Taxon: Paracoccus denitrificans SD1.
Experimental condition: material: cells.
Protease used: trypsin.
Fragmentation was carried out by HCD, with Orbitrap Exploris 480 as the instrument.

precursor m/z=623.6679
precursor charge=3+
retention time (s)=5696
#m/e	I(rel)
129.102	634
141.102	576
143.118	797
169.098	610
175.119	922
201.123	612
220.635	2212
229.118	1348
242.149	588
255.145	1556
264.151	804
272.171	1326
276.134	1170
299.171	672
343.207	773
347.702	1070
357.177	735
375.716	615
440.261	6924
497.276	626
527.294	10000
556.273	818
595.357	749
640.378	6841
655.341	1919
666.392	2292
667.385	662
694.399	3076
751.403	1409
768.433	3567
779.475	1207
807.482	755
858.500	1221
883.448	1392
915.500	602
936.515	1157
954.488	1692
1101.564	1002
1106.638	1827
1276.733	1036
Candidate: AGLDQAVLDAFQISPAPR, confident, 99%
Modifications: none
Explained intensity: 70%
Cleavages seen: 13 of 17
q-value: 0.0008
Organism: Paracoccus denitrificans
Neutral mass: 1867.982 Da
Order not shown by the fragments: A1-L3, Q5-A6, L8-D9
Annotation: 527.294 y5 | 440.261 y4 | 640.378 y6 | 220.635 y4²⁺ | 655.341 b7 | 954.488 b10 | 255.145 y2-NH3 | 751.403 b8-NH3 | 883.448 b9 | 229.118 LD internal | 272.171 y2 | 276.134 FQ internal | 1101.564 b11 | 175.119 y1 | 556.273 b6 | 264.151 y5²⁺ | 343.207 y3 | 357.177 b4 | 299.171 QAV internal | 375.716 y7-H2O²⁺ | 201.123 IS internal | 169.098 PA internal | 915.500 y8 | 242.149 b3 | 141.102 PA-CO internal